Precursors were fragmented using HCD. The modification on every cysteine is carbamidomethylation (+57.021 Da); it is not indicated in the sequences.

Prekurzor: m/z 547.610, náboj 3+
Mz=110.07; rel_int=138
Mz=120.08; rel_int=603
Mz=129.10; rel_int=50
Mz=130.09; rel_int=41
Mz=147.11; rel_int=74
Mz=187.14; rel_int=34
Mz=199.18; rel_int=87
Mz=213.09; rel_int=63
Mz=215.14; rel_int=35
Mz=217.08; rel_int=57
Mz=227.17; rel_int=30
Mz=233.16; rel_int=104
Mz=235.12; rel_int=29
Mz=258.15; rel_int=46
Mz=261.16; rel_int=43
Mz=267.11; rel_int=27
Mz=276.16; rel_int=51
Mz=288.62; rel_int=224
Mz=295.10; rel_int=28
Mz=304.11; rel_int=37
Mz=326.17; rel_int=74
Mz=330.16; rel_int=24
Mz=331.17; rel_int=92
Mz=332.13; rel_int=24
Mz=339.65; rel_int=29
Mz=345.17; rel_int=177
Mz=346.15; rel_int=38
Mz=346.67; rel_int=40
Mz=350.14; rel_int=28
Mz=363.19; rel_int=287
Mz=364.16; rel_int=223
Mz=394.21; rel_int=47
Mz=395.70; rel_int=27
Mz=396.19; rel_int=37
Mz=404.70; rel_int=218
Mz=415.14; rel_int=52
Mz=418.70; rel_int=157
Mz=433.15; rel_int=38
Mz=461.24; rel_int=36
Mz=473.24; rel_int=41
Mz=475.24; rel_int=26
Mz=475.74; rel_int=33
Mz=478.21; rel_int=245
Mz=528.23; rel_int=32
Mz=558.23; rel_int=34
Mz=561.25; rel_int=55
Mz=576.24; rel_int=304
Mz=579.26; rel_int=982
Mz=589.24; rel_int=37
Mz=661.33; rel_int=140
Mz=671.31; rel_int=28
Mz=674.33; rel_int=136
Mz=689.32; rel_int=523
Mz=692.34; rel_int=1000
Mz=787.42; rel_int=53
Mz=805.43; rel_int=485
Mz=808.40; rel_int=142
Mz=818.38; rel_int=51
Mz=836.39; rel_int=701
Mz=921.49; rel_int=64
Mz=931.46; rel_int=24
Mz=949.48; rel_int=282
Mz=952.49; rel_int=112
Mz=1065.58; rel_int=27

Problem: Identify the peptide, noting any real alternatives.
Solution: PEHPDLFLLTDSEK (firm)

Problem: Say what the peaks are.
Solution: 110.07 = imm. H, 120.08 = imm. F, 129.10 = y1-H2O, 130.09 = y1-NH3, 147.11 = y1, 187.14 = internal LT-CO, 199.18 = internal LL-CO, 213.09 = internal PD, 215.14 = internal LT, 217.08 = internal TD, 227.17 = internal LL, 233.16 = internal LF-CO, 235.12 = internal HP, 258.15 = y2-H2O, 261.16 = internal LF, 267.11 = internal EH, 276.16 = y2, 288.62 = b5^2, 304.11 = internal TDS, 326.17 = internal PDL, 330.16 = internal LTD, 345.17 = b6^2, 346.15 = b3-H2O, 346.67 = y6^2, 350.14 = internal HPD, 363.19 = y3, 364.16 = b3, 394.21 = y7-H2O^2, 418.70 = b7^2, 433.15 = internal TDSE, 473.24 = internal PDLF, 475.24 = b8^2, 478.21 = y4, 558.23 = b5-H2O, 561.25 = y5-H2O, 576.24 = b5, 579.26 = y5, 661.33 = a6, 671.31 = b6-H2O, 674.33 = y6-H2O, 689.32 = b6, 692.34 = y6, 787.42 = y7-H2O, 805.43 = y7, 808.40 = a7, 818.38 = b7-H2O, 836.39 = b7, 931.46 = b8-H2O, 949.48 = b8, 952.49 = y8, 1065.58 = y9

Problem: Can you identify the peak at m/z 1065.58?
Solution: The signal at m/z 1065.58 corresponds to y9, namely the last 9 residues (LFLLTDSEK), charge 1+.

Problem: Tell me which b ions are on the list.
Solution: b3, b5, b6, b7 and b8.